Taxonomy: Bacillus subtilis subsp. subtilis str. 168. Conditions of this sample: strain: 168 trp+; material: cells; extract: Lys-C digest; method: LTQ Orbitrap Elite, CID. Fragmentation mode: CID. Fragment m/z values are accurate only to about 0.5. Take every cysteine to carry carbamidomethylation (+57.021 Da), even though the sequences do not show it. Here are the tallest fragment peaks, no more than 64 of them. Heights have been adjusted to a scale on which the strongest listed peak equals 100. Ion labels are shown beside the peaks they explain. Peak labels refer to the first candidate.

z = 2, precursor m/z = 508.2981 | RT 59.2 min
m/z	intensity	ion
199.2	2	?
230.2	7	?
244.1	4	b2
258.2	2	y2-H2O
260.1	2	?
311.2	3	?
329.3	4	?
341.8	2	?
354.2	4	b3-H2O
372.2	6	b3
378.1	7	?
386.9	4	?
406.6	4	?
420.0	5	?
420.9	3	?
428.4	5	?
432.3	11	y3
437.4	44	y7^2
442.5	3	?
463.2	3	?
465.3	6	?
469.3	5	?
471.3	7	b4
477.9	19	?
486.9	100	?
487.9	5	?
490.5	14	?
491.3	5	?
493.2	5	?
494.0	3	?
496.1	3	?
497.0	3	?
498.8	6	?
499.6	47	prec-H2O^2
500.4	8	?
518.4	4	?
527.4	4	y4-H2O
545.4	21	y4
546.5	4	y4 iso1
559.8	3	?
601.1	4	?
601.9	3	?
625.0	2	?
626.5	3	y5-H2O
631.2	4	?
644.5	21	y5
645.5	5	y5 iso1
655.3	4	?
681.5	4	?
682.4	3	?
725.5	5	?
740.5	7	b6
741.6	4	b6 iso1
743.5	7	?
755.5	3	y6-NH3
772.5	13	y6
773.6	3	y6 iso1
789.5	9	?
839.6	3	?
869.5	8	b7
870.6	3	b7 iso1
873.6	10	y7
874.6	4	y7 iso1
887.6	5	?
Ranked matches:
1) [Carbamyl]-VTQVLREK (confidence 85%)
PTMs: carbamylation on the N-terminus; Elemental formula: C43H78N14O14; Theoretical neutral mass: 1014.5822 Da; Precursor mass error: -0.5 ppm; Backbone bonds with an ion: 7 of 7; Protein's organism: Bacillus subtilis; Neutral mass: 1014.582 Da